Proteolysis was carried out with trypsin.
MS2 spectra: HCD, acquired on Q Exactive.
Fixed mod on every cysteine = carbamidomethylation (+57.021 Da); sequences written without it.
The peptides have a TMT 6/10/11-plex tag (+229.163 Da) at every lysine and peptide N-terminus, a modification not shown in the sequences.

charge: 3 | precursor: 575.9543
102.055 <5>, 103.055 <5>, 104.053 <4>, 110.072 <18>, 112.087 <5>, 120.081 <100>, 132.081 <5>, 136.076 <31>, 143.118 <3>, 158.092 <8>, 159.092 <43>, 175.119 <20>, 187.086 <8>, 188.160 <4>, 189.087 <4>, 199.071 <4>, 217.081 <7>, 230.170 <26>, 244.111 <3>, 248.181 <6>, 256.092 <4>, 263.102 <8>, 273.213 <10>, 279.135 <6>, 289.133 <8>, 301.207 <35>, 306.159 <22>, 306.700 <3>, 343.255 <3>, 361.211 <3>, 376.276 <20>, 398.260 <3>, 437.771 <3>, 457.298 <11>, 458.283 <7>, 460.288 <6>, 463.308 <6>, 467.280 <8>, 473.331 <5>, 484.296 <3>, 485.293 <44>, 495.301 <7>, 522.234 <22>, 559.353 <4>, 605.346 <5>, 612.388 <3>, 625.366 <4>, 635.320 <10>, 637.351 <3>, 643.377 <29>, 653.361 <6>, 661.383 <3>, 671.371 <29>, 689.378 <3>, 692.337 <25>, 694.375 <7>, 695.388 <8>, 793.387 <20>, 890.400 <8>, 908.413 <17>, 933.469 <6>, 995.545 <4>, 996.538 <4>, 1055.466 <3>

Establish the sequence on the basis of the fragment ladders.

The precursor at m/z 575.9543, charge 3+, has a neutral mass of 1724.841 Da.

y fragments, read from the C-terminus, starting with one water and one proton (19.018):
y1 175.119: +156.101 = R
y2 306.159: +131.040 = M
y4 522.234: +216.075 = a gap (could be D + T, or E + S, in either order)
y5 635.320: +113.086 = L/I
y6 692.337: +57.017 = G
y7 793.387: +101.050 = T
y8 908.413: +115.026 = D
From the final y ion to the full peptide (MH+): 817.44 = a gap, left open

In the b series, reading runs from the N-terminus and begins at a proton (1.007):
b1 301.207: +300.200 = A with the terminal +229.16
b2 398.260: +97.053 = P
b3 485.293: +87.033 = S
b4 671.371: +186.078 = W
b6 933.469: +262.098 = a gap (could be D + F, or M + M, in either order)

Joining the ladders at b 671.371 and y 908.413: 147.07 = F

The steps fix APSWFDTGL[216.075 Da]MR, where a mass stands for residues that they leave open. Any L could be I.

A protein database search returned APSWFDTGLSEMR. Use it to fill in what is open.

216.075: SE, 216.075 by calculation
Whole peptide: calculated 1724.839 Da, measured 1724.841.

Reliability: 99%
Assignments: 120.081 is Imm-F, 485.293 is b3, 159.092 is Imm-W, 301.207 is b1, 643.377 is a4, 671.371 is b4, 230.170 is cleaved tag, 692.337 is y6, 306.159 is y2, 522.234 is y4, 175.119 is y1, 793.387 is y7, 908.413 is y8, 457.298 is a3, 635.320 is y5, 273.213 is a1, 289.133 is y2-NH3, 263.102 is FD internal, 467.280 is b3-H2O, 890.400 is y8-H2O, 158.092 is y1-NH3, 217.081 is DT internal, 653.361 is b4-H2O, 933.469 is b6, 102.055 is Imm-E, 112.087 is Imm-R-NH3, 104.053 is Imm-M, 199.071 is DT-H2O internal, 189.087 is DT-CO internal, 398.260 is b2